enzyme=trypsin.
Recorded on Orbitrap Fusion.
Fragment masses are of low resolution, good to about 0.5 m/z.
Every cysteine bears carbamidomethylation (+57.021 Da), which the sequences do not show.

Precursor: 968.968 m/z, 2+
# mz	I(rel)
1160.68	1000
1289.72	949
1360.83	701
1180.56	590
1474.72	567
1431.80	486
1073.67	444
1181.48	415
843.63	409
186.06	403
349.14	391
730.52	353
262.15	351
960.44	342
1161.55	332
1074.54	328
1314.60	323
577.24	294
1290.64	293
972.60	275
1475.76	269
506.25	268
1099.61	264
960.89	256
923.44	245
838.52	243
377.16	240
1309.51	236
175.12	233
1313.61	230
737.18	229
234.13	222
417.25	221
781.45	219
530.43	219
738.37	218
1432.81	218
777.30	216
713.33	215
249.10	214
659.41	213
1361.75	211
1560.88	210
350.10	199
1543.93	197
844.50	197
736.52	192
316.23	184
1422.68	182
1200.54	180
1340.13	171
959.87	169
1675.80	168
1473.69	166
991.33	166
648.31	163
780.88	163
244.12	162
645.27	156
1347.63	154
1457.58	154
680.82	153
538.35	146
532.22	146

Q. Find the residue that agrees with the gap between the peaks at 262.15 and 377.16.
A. The interval measures 115.01 and matches aspartate (D), residue mass 115.03.

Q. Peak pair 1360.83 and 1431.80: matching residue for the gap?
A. A difference of 70.97 is observed; it matches alanine (A), residue mass 71.04.

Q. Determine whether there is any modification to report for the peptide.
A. Negative.

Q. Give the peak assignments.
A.
| m/z | ion |
|---|---|
| 175.12 | y1 |
| 234.13 | a2 |
| 244.12 | b2-H2O |
| 262.15 | b2 |
| 349.14 | a3 |
| 377.16 | b3 |
| 417.25 | y3 |
| 506.25 | b4 |
| 530.43 | y4 |
| 577.24 | b5 |
| 648.31 | b6 |
| 659.41 | y5 |
| 680.82 | y12²⁺ |
| 730.52 | y6 |
| 777.30 | b7 |
| 780.88 | y14²⁺ |
| 838.52 | y15²⁺ |
| 843.63 | y7 |
| 844.50 | y7 M+1 |
| 960.44 | p-H2O²⁺ |
| 972.60 | y8 |
| 1073.67 | y9 |
| 1074.54 | y9 M+1 |
| 1160.68 | y10 |
| 1161.55 | y10 M+1 |
| 1289.72 | y11 |
| 1290.64 | y11 M+1 |
| 1360.83 | y12 |
| 1361.75 | y12 M+1 |
| 1431.80 | y13 |
| 1432.81 | y13 M+1 |
| 1560.88 | y14 |
| 1675.80 | y15 |

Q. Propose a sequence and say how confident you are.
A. NFDEAAESTEIAELNKR [99%]

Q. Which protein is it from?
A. Helicase HerA central domain-containing protein (Nmar_1243, A9A1G0), residues 57 to 73.

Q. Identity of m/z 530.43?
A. The peak at m/z 530.43 is y4: the last 4 residues (LNKR), charge 1+.